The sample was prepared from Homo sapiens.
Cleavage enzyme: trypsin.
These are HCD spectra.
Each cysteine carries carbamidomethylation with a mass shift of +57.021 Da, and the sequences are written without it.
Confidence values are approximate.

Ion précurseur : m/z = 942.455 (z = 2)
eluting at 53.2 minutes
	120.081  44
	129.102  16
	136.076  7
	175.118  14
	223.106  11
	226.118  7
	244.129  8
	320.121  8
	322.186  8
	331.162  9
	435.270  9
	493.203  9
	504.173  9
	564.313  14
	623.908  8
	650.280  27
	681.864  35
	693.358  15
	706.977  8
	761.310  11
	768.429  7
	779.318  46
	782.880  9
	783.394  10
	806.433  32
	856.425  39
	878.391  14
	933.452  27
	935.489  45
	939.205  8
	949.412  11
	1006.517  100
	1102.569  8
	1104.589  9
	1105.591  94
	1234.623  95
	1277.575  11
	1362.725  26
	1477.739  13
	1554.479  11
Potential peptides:
* GN[+0.9840]FSDKEVAELEEIFR, probability 0.99
Modifications: deamidation on N2; Bond coverage: 14 of 15; Taxon: Homo sapiens; Stretches of unproven order: G1-N2
Peaks accounted for:
| m/z | ion |
|---|---|
| 120.08 | imm(F) |
| 175.12 | y1 |
| 244.13 | int. DK |
| 320.12 | b3 |
| 322.19 | y2 |
| 331.16 | int. SDK |
| 435.27 | y3 |
| 504.17 | b5-18 |
| 564.31 | y4 |
| 650.28 | b6 |
| 681.86 | y11^2 |
| 693.36 | y5 |
| 761.31 | b7-18 |
| 779.32 | b7 |
| 806.43 | y6 |
| 856.43 | y14^2 |
| 878.39 | b8 |
| 933.45 | precursor-18^2 |
| 935.49 | y7 |
| 949.41 | b9 |
| 1006.52 | y8 |
| 1105.59 | y9 |
| 1234.62 | y10 |
| 1362.73 | y11 |
| 1477.74 | y12 |